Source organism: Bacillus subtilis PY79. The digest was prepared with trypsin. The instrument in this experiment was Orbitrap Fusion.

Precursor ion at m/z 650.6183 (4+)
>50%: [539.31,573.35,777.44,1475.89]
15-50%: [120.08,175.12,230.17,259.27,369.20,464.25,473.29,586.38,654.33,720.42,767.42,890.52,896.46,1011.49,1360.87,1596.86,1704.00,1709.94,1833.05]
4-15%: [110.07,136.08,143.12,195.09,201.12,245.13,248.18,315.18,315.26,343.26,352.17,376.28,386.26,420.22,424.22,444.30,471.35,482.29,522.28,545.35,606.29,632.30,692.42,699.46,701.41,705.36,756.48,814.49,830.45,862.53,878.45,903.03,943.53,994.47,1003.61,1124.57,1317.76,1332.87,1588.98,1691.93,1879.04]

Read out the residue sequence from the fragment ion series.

The neutral mass of the precursor (m/z 650.6183, 4+) is 2598.444 Da.

y-ion series, C-terminus onward, starting at 19.018 (water plus a proton):
y1 175.12: +156.10 = R
y3 369.20: +194.08 = tentatively G + H, order unknown
y4 482.29: +113.09 = L/I
y5 539.31: +57.02 = G
y6 654.33: +115.02 = D
y7 767.42: +113.09 = L/I
y8 896.46: +129.04 = E
y9 1011.49: +115.03 = maybe D
y10 1124.57: +113.08 = L/I
y12 1596.86: +472.29 = tentatively D + K(+229.16), order unknown
y13 1709.94: +113.08 = L/I
MH+ minus the last y ion: 889.51 = an unresolved gap

b series, N-terminal residue first, counted from a proton (1.007):
b1 343.26: +342.25 = L/I with the terminal +229.16
b2 444.30: +101.04 = T
b3 573.35: +129.05 = E
b4 720.42: +147.07 = F
b5 777.44: +57.02 = G
b6 890.52: +113.08 = L/I
b7 1003.61: +113.09 = L/I
b8 1360.87: +357.26 = K(+229.16)
b9 1475.89: +115.02 = D
b10 1588.98: +113.09 = L/I
b11 1704.00: +115.02 = maybe D
b12 1833.05: +129.05 = E

From these steps alone: (tmt)-LTEFGLLK(tmt)DL(115.02 Da)ELDGL(194.08 Da)R. Mass does not tell L from I, so L stands for either.

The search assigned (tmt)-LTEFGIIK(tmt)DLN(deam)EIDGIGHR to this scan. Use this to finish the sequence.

Gap 115.02 -> N(deam) (115.027)
Gap 194.08 -> GH (194.080)
The whole peptide comes to 2598.442 Da, against 2598.444 measured.

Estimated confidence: 99%
Labelled peaks: 175.12 -> y1 +R, 369.20 -> y3 +GH, 482.29 -> y4 +I, 539.31 -> y5 +G, 654.33 -> y6 +D, 767.42 -> y7 +I, 896.46 -> y8 +E, 1011.49 -> y9 +N(deam), 1124.57 -> y10 +L, 1596.86 -> y12 +K(tmt)D, 1709.94 -> y13 +I, 343.26 -> b1 +(tmt)-L, 444.30 -> b2 +T, 573.35 -> b3 +E, 720.42 -> b4 +F, 777.44 -> b5 +G, 890.52 -> b6 +I, 1003.61 -> b7 +I, 1360.87 -> b8 +K(tmt), 1475.89 -> b9 +D, 1588.98 -> b10 +L, 1704.00 -> b11 +N(deam), 1833.05 -> b12 +E, 352.17 -> y3-NH3, 522.28 -> y5-NH3, 878.45 -> y8-H2O, 994.47 -> y9-NH3, 1691.93 -> y13-H2O, 315.26 -> a1, 545.35 -> a3, 692.42 -> a4, 862.53 -> a6, 1332.87 -> a8, 195.09 -> int. GH, 471.35 -> int. IK(tmt), 473.29 -> int. K(tmt)D, 586.38 -> int. IK(tmt)D, 699.46 -> int. IIK(tmt)D, 701.41 -> int. K(tmt)DLN(deam), 110.07 -> imm. H, 120.08 -> imm. F, 230.17 -> tag ion